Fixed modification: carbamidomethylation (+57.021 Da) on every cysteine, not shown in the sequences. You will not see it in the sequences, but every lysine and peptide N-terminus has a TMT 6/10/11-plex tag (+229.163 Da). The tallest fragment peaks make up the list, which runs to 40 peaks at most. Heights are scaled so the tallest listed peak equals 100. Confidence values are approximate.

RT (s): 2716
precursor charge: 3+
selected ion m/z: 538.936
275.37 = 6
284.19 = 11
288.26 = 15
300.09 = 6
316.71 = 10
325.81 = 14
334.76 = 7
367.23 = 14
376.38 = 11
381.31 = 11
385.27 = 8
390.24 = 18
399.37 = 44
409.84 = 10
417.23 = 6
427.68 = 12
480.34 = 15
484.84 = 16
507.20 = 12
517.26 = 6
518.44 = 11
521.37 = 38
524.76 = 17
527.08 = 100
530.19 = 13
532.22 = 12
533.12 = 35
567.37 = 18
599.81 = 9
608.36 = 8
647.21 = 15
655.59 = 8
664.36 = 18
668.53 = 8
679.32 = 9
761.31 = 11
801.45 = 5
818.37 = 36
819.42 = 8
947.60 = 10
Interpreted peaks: {"284.19": "b3^2+", "288.26": "y2", "334.76": "b4^2+", "367.23": "b1", "381.31": "y6^2+", "399.37": "b5^2+", "409.84": "y7^2+", "417.23": "y3", "427.68": "b6^2+", "480.34": "b2", "484.84": "b7^2+", "524.76": "y9^2+", "532.22": "y4", "533.12": "prec-H2O^3+", "567.37": "b3", "599.81": "b9^2+", "647.21": "y5", "664.36": "b10^2+", "668.53": "b4", "761.31": "y6", "818.37": "y7", "819.42": "y7 isotope"}
Candidates:
1. HLSTEGNDDEIR, 99%
Modified residues: only the fixed ones
Molecular formula: C63[13C]4H108N19[15N]O26
Explained intensity: 54%
Bond coverage: 10 of 11
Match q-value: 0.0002
Source protein: Cullin-associated NEDD8-dissociated protein 1 (PAPYR_1660, A0ABQ8UUC3)
Protein's organism: Paratrimastix pyriformis
Observed mass: 1613.786 Da
Order taken from the database: I11-R12

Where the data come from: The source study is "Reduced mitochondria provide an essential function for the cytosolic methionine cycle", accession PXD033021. The material is from Paratrimastix pyriformis. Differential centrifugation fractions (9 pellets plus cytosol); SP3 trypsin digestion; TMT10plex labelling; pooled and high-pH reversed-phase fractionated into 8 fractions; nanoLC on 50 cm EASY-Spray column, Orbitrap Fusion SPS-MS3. Sample conditions: material: cells; tmt channels: differential centrifugation subcellular fractions (LOPIT). The proteins underwent trypsin digestion. Acquisition: CID on Orbitrap Fusion. Fragment masses are of low resolution, good to about 0.5 m/z.